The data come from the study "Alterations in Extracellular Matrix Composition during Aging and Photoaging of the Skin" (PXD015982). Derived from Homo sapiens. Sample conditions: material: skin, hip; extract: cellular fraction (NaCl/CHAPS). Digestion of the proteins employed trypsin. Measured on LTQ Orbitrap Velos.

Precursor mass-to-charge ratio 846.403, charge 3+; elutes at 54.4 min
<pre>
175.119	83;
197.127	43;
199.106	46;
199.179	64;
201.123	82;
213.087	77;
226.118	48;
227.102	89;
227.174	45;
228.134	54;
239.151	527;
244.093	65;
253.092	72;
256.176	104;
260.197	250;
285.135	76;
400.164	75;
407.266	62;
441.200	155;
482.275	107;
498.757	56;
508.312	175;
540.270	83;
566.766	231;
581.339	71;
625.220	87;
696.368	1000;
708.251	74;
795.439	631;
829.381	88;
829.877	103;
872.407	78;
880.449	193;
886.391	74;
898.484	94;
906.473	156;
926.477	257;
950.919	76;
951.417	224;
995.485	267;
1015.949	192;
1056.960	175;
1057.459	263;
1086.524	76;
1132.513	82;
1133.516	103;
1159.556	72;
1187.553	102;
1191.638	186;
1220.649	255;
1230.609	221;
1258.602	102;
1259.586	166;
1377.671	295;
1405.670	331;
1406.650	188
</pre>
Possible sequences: {"VRPEVDVMC[Carbamidomethyl]TAFHDNEETFLK": "highly likely, 90%"}
Mods: carbamidomethylation on C9 | Elemental formula: C110H169N29O36S2 | Matched intensity: 73% | Bonds covered: 17 of 20 | Measured neutral mass: 2536.187 Da | Cleavage: one end was not made by the enzyme
Annotated peaks: 696.37 b6, 795.44 b7, 239.15 b2-NH3, 1405.67 b12, 1377.67 a12, 995.49 y8, 1057.46 b18-NH3 2+, 926.48 b8, 260.20 y2, 566.77 y9 2+, 880.45 y7, 508.31 y4, 1056.96 b18-H2O 2+, 441.20 internal PEVD, 482.28 b4, 256.18 b2, 1133.52 y9 iso1, 829.88 b14 2+ iso1, 1258.60 b11, 1187.55 b10, 898.48 a8, 227.10 internal PE, 829.38 b14 2+, 540.27 internal PEVDV, 1132.51 y9, 950.92 b16 2+, 285.14 internal FH, 1086.52 b9, 400.16 internal FHD, 886.39 b15 2+, 253.09 internal HD, 1159.56 a10, 581.34 b5, 244.09 internal NE, 407.27 y3, 199.11 internal PE-CO